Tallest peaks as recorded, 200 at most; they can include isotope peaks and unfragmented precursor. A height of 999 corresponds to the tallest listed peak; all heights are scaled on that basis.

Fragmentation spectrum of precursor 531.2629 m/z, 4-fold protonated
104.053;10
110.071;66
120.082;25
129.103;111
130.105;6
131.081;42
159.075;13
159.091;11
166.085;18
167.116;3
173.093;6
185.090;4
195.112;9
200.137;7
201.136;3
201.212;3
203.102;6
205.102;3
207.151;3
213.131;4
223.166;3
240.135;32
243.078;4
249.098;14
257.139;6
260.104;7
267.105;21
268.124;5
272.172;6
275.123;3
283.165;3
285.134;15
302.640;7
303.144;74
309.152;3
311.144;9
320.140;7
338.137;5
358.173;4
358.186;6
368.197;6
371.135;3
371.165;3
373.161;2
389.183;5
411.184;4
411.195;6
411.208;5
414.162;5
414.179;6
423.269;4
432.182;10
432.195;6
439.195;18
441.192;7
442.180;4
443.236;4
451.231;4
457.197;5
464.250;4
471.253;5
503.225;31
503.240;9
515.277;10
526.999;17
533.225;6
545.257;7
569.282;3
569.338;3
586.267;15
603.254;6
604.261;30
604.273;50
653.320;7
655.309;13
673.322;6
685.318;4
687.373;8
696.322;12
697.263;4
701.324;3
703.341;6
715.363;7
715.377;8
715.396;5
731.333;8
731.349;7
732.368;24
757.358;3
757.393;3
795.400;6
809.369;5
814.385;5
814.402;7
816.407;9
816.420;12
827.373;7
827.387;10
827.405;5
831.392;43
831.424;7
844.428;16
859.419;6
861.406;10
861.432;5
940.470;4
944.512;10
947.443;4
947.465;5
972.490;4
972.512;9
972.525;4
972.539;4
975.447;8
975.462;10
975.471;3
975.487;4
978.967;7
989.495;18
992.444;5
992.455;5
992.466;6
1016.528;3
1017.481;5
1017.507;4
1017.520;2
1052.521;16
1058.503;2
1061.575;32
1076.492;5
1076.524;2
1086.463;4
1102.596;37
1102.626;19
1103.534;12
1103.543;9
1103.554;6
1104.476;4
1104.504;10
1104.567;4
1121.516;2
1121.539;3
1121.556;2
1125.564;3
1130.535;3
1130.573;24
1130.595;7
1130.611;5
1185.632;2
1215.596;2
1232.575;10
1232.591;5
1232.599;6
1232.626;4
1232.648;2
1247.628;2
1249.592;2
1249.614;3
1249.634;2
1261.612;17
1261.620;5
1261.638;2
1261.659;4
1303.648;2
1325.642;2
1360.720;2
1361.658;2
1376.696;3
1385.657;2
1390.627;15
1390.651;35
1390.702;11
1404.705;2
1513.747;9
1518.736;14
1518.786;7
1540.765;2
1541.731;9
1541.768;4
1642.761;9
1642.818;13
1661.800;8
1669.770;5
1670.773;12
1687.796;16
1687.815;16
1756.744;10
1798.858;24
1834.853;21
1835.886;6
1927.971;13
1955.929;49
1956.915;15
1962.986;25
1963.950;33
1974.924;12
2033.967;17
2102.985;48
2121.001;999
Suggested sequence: SAKEMQRWIMEKTAEHF
Assignment confidence: almost certain, 99%
Mods: none; Mass error: +4.2 ppm; Share of listed intensity explained: 22%; Backbone bonds with an ion: 11 of 16; Protein match: 45 kDa calcium-binding protein (SDF4, Q9BRK5); Precursor neutral mass: 2121.022 Da; Order not fixed by the main ion series: S1-A2, K3-R7
Interpreted peaks: 303.144 (y2); 110.071 (imm. H); 604.273 (y5); 131.081 (a2); 1390.651 (b11); 1963.950 (y15); 503.225 (y4); 120.082 (imm. F); 1130.573 (b9); 732.368 (y6); 166.085 (y1); 989.495 (a8); 439.195 (internal TAEH); 1261.612 (b10); 526.999 (parent-NH3(4+)); 285.134 (y2-H2O); 586.267 (y5-H2O); 1518.736 (b12); 159.075 (b2); 655.309 (y15(3+)); 159.091 (imm. W); 861.406 (y7); 104.053 (imm. M); 432.182 (y3); 715.363 (y11-H2O(2+)); 831.424 (b7); 302.640 (y5(2+)); 978.967 (b16(2+)); 414.179 (y3-H2O); 814.385 (b7-NH3); 992.444 (y8); 1017.481 (b8); 389.183 (internal KEM); 358.173 (y6-NH3(2+))

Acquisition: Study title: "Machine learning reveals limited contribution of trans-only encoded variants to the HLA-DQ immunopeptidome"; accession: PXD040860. Source species: Homo sapiens. Recorded for this sample: run type: fraction series; strain: IHW09061; material: HLA-homozygous B lymphoblastoid cells; medium: RPMI with 15% fetal bovine serum and sodium pyruvate; extract: HLA-DQ-bound peptides (SPVL3 antibody affinity eluate); fraction: RP-HPLC fraction 23. Proteolytic digestion was not part of the sample preparation. The data come from TripleTOF 5600.